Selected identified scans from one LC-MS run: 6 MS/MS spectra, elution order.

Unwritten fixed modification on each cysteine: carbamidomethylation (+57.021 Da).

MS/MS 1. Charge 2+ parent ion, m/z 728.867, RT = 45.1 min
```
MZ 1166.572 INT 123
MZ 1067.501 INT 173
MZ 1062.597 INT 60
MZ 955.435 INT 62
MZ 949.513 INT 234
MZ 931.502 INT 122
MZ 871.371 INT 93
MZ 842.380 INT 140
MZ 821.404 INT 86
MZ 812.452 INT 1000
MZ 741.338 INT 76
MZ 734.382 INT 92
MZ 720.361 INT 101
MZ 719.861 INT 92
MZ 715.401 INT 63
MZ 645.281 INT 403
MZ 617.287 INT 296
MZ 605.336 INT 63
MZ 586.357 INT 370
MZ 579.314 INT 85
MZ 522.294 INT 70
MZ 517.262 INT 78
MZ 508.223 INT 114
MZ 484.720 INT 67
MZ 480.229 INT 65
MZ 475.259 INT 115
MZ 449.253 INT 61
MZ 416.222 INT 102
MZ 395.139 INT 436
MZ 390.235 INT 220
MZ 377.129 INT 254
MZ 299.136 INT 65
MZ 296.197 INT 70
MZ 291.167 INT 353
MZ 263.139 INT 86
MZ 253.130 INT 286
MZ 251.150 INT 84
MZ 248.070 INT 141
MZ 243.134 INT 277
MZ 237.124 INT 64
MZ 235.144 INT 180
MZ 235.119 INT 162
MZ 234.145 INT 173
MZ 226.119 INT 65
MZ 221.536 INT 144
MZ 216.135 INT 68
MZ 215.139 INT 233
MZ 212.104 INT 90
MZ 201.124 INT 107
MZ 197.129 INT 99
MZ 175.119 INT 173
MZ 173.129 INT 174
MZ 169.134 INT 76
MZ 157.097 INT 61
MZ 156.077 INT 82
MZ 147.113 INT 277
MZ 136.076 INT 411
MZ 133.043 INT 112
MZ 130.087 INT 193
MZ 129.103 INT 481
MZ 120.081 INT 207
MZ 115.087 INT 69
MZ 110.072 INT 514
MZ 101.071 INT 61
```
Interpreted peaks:
y1 +K	147.113
y2 +S	234.145
y3 +G	291.167
y4 +V	390.235
y6 +PV	586.357
y7 +E	715.401
y8 +P	812.452
y9 +H	949.513
y9++	475.259
y10 +L	1062.597
y11++ +F	605.336
b2 +CS	248.070
b3 +F	395.139
b4 +L	508.223
b5 +H	645.281
b7 +PE	871.371
b8++ +P	484.720
b9 +V	1067.501
b10 +V	1166.572
y1-H2O	129.103
y1-NH3	130.087
y2-H2O	216.135
y9-H2O	931.502
b3-H2O	377.129
a1	133.043
a4	480.229
a5	617.287
precursor-H2O++	719.861
precursor-NH3++	720.361
VG internal	157.097
PV-CO internal	169.134
PV internal	197.129
HP internal	235.119
LH internal	251.150
PVV internal	296.197
PEPVV internal	522.294
PEPVVG internal	579.314
imm. H	110.072
imm. F	120.081
ID: CSFLHPEPVVGSK, 99%

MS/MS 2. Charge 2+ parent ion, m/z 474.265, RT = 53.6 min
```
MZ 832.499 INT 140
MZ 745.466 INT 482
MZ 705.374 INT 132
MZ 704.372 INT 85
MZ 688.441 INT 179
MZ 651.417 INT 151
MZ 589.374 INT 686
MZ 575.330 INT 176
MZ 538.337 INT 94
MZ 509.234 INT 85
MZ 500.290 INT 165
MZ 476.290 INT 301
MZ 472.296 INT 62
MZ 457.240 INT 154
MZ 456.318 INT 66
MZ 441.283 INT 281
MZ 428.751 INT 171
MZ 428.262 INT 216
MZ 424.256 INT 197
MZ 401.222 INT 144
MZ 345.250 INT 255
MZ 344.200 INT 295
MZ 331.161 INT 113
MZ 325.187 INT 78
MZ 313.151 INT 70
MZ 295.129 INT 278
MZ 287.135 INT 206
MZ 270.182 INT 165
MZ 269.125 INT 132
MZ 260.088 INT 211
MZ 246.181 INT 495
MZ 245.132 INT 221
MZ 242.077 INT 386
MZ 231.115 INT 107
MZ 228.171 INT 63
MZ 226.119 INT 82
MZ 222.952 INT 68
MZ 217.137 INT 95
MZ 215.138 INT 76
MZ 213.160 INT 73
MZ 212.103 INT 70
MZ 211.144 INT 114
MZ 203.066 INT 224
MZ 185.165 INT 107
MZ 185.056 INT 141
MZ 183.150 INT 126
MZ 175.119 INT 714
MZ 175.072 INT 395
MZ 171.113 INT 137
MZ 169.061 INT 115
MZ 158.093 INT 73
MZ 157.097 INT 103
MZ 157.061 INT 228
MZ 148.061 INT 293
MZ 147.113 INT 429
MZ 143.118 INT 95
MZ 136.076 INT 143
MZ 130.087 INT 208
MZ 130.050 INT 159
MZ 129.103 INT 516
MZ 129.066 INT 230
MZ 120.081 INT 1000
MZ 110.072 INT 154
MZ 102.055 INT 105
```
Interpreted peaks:
y1 +K	147.113
y2 +V	246.181
y3 +V	345.250
y4 +M	476.290
y5 +L	589.374
y6 +V	688.441
y7 +G	745.466
y8 +S	832.499
b2 +N[Deamidated]S	203.066
b3 +G	260.088
y1-H2O	129.103
y1-NH3	130.087
y2-H2O	228.171
b2-H2O	185.056
b3-H2O	242.077
a2	175.072
GVL internal	270.182
VLM internal	344.200
GVLM internal	401.222
ID: N[Deamidated]SGVLMVVK, 99%

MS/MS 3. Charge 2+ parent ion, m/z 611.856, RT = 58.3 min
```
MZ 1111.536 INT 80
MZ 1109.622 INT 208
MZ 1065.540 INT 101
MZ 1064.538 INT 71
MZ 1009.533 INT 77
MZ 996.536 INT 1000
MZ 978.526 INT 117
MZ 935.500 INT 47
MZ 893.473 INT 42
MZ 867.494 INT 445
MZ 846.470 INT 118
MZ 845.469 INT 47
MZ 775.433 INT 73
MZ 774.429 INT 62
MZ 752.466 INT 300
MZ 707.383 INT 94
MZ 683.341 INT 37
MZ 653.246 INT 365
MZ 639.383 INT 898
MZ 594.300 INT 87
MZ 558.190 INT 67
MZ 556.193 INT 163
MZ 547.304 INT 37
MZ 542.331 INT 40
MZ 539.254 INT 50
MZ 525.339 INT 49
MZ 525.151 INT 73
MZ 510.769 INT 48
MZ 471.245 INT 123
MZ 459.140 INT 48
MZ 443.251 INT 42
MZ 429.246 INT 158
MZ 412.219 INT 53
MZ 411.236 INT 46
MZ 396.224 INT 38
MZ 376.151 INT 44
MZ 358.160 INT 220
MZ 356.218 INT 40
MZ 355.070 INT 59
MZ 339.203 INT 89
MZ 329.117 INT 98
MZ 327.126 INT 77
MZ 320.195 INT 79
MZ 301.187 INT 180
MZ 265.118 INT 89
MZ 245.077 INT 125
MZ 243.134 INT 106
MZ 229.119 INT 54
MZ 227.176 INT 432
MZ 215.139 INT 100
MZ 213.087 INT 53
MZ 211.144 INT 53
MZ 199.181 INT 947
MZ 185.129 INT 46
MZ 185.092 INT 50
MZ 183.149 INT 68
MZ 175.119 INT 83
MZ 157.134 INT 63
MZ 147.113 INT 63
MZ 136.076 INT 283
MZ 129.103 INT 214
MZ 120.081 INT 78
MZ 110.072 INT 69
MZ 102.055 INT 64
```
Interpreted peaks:
y1 +K	147.113
y3 +GP	301.187
y4 +Q	429.246
y5 +I	542.331
y6 +P	639.383
y6++	320.195
y7 +L	752.466
y8 +D	867.494
y9 +E	996.536
y10 +L	1109.622
b2 +IL	227.176
b3 +E	356.218
b4 +D	471.245
y1-H2O	129.103
y4-H2O	411.236
y4-NH3	412.219
y9-H2O	978.526
a2	199.181
a4	443.251
LP-CO internal	183.149
LP internal	211.144
LE-CO internal	215.139
DL internal	229.119
LE internal	243.134
ED internal	245.077
PIQ internal	339.203
LED internal	358.160
PIQG internal	396.224
imm. E	102.055
ID: ILEDLPIQGPK, 99%

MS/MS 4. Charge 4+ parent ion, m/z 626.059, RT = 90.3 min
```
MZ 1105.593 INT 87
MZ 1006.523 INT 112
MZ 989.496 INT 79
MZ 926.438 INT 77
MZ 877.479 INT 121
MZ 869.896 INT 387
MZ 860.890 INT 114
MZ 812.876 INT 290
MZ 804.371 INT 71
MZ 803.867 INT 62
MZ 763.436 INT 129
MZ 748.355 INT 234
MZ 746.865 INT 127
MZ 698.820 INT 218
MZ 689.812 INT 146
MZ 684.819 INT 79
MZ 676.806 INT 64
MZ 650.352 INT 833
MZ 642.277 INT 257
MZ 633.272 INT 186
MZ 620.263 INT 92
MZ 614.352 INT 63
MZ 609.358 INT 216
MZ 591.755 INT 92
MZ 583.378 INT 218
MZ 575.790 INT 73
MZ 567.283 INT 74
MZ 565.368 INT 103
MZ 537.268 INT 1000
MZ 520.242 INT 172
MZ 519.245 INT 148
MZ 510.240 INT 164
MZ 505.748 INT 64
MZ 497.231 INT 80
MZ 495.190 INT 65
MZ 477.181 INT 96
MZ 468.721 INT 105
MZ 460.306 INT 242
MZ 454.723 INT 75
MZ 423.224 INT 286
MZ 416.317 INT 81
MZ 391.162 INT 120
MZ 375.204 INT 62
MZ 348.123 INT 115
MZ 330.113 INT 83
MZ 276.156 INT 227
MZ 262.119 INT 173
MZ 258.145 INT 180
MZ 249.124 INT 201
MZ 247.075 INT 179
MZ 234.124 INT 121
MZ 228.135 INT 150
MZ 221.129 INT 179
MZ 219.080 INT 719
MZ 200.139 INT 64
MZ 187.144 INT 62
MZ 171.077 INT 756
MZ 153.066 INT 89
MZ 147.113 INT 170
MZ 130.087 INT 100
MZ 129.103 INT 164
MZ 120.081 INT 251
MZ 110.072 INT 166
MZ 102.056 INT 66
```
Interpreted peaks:
y1 +K	147.113
y2 +E	276.156
y3 +F	423.224
y4 +N	537.268
y5 +I	650.352
y6 +L	763.436
y7 +N	877.479
y8 +E	1006.523
y9 +V	1105.593
b2 +DM	247.075
b3 +T	348.123
b4 +F	495.190
b10++	591.755
b11++ +T	642.277
b12++ +L	698.820
b13++ +V	748.355
b14++ +E	812.876
b15++ +N	869.896
b16++ +L	926.438
y1-H2O	129.103
y1-NH3	130.087
y2-H2O	258.145
y4-NH3	520.242
y8-NH3	989.496
b3-H2O	330.113
b4-H2O	477.181
b11-H2O++	633.272
b12-H2O++	689.812
b14-H2O++	803.867
b14-NH3++	804.371
b15-H2O++	860.890
a2	219.080
NL-CO internal	200.139
TF-CO internal	221.129
NL internal	228.135
NF-CO internal	234.124
TF internal	249.124
NF internal	262.119
INF internal	375.204
NFE internal	391.162
imm. E	102.056
imm. H	110.072
imm. F	120.081
ID: DMTFIHEGNHTLVENLINFEK, 99%

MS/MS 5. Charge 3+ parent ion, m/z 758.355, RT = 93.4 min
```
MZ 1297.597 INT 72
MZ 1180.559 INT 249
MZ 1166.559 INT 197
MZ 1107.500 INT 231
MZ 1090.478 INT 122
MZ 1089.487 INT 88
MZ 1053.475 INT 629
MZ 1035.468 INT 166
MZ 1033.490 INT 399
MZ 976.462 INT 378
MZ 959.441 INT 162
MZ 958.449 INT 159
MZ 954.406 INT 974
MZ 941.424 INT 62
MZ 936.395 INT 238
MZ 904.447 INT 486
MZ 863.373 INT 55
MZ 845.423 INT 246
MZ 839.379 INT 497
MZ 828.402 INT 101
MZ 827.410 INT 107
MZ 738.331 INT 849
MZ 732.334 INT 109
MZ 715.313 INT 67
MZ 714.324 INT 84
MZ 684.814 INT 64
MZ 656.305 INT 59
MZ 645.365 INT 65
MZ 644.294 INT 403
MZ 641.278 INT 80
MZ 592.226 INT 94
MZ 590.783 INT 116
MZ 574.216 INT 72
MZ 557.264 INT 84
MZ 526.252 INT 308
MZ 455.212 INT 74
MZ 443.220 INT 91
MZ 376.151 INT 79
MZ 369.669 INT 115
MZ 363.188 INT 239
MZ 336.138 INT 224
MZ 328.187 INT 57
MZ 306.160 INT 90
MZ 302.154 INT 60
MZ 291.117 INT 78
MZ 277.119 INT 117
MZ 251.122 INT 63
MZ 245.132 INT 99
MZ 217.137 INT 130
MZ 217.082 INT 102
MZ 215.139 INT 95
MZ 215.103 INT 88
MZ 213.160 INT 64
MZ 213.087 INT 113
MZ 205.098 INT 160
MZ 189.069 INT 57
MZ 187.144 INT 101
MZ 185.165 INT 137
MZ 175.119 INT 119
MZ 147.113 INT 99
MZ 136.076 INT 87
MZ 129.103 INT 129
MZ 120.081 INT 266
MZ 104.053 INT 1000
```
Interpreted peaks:
y1 +K	147.113
y3 +SE	363.188
y4 +Y	526.252
y5 +D	641.278
y6 +P	738.331
y6++	369.669
y7 +T	839.379
y8 +D	954.406
y9 +V	1053.475
y10 +L	1166.559
y11 +M	1297.597
b2 +LT	215.139
b7	732.334
b8 +L	845.423
b9 +M	976.462
b10 +M	1107.500
y1-H2O	129.103
y8-H2O	936.395
y9-H2O	1035.468
b7-H2O	714.324
b7-NH3	715.313
b8-H2O	827.410
b9-H2O	958.449
b9-NH3	959.441
b10-H2O	1089.487
b10-NH3	1090.478
a2	187.144
LV-CO internal	185.165
GM internal	189.069
PD internal	213.087
LV internal	213.160
VD internal	215.103
DT internal	217.082
LM-CO internal	217.137
LM internal	245.132
LVD internal	328.187
PDY internal	376.151
PDYSE internal	592.226
imm. M	104.053
imm. Y	136.076
ID: LTGMQNSLMMLVDTPDYSEK, 99%

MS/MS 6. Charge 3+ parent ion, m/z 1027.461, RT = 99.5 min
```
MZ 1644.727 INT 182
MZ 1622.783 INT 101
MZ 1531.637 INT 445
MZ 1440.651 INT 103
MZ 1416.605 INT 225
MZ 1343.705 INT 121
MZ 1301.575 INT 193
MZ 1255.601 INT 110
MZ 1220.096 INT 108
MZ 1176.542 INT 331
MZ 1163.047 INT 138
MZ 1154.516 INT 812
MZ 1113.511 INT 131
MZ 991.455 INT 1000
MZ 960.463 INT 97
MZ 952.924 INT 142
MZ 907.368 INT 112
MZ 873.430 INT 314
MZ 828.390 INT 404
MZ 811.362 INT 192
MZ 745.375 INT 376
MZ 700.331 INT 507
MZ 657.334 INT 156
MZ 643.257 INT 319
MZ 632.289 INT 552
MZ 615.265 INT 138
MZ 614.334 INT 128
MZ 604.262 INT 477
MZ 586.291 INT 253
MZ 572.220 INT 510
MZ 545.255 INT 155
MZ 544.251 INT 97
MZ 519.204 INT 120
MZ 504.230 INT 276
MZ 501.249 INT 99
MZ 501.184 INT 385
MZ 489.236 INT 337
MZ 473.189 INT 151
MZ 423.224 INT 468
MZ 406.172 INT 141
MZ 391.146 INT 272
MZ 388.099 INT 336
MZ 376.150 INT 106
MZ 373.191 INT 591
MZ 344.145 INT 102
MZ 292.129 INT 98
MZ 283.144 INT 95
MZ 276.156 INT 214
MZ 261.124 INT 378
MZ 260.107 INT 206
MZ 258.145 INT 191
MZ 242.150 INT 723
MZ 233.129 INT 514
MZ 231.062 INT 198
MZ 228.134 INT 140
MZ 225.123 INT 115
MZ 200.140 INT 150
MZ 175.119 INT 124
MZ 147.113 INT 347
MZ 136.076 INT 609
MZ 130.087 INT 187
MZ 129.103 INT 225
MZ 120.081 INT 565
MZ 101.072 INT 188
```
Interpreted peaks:
y1 +K	147.113
y2 +E	276.156
y3 +F	423.224
y4 +Y	586.291
y5 +N	700.331
y6 +Q	828.390
y7 +Y	991.455
y8 +Y	1154.516
y9 +F	1301.575
y10 +D	1416.605
y11 +D	1531.637
y12 +L	1644.727
y14++ +PY	952.924
b2 +IQ	242.150
b3 +M	373.191
b4 +M	504.230
b5 +Q	632.289
b6 +L	745.375
b7 +Q	873.430
b8 +S	960.463
b10 +TD	1176.542
y1-H2O	129.103
y1-NH3	130.087
y2-H2O	258.145
y6-NH3	811.362
b2-NH3	225.123
b5-NH3	615.265
DD internal	231.062
PY-CO internal	233.129
QM internal	260.107
PY internal	261.124
YQ internal	292.129
LDD internal	344.145
DPY internal	376.150
QMM internal	391.146
YQN internal	406.172
DPYL internal	489.236
MQLQ internal	501.249
QMMQ internal	519.204
PYLDD internal	604.262
imm. Q	101.072
imm. F	120.081
imm. Y	136.076
ID: IQMMQLQSTDPYLDDFYYQNYFEK, 99%

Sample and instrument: Taxonomy: Homo sapiens. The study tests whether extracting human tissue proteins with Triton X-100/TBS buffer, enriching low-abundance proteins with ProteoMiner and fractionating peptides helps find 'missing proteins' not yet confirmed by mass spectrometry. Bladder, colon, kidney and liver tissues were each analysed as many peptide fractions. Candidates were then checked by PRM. Sample details: material: kidney tissue; method: LC-MS/MS, Q Exactive HF. The peptides come from proteins digested with trypsin. The method of fragmentation was HCD.